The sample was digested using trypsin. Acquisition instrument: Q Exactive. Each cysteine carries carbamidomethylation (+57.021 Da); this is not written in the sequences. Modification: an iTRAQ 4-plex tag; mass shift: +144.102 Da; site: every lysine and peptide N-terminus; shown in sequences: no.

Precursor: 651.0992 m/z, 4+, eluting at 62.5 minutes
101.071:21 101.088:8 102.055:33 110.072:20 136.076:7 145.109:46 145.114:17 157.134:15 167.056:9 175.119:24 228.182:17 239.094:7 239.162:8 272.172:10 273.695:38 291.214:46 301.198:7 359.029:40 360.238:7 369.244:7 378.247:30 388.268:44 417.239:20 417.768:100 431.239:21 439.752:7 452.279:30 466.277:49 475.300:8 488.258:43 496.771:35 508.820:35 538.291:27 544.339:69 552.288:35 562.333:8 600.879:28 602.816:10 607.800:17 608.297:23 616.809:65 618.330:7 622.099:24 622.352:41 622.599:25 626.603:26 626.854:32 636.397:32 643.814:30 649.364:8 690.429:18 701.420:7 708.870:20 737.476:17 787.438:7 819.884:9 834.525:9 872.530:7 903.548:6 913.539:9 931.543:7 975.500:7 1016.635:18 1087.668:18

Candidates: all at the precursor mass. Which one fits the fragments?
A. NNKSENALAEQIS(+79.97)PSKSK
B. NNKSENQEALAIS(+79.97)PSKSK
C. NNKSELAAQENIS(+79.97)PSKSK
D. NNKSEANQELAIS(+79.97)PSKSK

B, i.e. NNKSENQEALAIS(+79.97)PSKSK. Matched b and y fragment ions: 9 for A, 11 for B, 7 for C and 8 for D.

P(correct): 99%
Assignments:
101.071	imm Q
102.055	imm E
145.109	cleaved tag
291.214	y1
360.238	y2-H2O
369.244	y4++
378.247	y2
417.768	y5++
431.239	b5++
452.279	y6-H3PO4++
488.258	b6++
508.820	y7-H3PO4++
544.339	y8-H3PO4++
552.288	b7++
600.879	y9-H3PO4++
607.800	b8-H2O++
608.297	b8-NH3++
616.809	b8++
626.603	precursor-H3PO4++++
626.854	precursor-H3PO4++++ isotope
636.397	y10-H3PO4++
643.814	b9-NH3++
708.870	b10++
737.476	y4
834.525	y5
903.548	y6-H3PO4
1016.635	y7-H3PO4
1087.668	y8-H3PO4